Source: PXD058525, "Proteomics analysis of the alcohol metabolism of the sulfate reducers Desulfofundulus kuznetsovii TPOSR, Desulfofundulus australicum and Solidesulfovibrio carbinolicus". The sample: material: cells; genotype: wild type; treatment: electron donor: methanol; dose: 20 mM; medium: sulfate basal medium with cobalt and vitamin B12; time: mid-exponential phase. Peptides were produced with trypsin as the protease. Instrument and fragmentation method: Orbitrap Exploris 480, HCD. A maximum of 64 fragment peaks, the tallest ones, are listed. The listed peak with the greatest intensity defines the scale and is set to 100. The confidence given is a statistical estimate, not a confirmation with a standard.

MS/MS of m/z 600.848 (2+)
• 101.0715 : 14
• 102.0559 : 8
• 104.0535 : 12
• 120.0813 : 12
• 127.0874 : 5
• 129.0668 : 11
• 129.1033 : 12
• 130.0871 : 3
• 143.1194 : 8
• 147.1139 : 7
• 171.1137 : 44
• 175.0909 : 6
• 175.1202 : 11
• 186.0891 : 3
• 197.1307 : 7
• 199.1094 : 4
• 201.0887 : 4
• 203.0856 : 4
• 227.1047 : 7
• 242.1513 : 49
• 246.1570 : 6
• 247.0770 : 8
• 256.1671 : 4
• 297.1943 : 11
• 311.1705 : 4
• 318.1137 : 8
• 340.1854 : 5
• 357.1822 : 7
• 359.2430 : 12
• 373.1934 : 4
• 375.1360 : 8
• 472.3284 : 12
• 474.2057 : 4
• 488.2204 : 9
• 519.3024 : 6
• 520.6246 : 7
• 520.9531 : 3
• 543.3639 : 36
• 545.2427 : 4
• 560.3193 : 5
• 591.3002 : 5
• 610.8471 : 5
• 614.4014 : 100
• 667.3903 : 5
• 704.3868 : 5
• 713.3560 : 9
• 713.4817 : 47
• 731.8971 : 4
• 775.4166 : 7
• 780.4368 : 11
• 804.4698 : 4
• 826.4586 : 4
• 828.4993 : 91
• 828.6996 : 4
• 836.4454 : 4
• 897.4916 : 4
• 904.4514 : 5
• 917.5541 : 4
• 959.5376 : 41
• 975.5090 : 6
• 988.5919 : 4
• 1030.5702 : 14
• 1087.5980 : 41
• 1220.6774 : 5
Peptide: LGAMDVAALLAR [confident]
Modified residues: none
Molecular formula: C52H93N15O15S
Bond coverage: 11 of 11
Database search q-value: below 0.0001
Protein match: Adenine deaminase (ade, A0A4P6HQV5)
Observed mass: 1199.681 Da
Peak labels: {"immonium M": 104.05, "a2": 143.12, "b2": 171.11, "internal-AM-CO": 175.09, "y1": 175.12, "internal-AM": 203.09, "b3": 242.15, "y2": 246.16, "internal-MD": 247.08, "internal-AAL": 256.17, "internal-AMD": 318.11, "y3": 359.24, "b4": 373.19, "internal-GAMD": 375.14, "y4": 472.33, "b5": 488.22, "y5": 543.36, "y6": 614.40, "y8": 828.50, "y9": 959.54, "y10": 1030.57, "y11": 1087.60}
Likely interfering peptide: GANPELTMALKIEGMVK, charge 3, m/z 601.33; its peaks: b2 129.07, y1 147.11, y7 804.47, y8 917.55, y9 988.59, y11 1220.68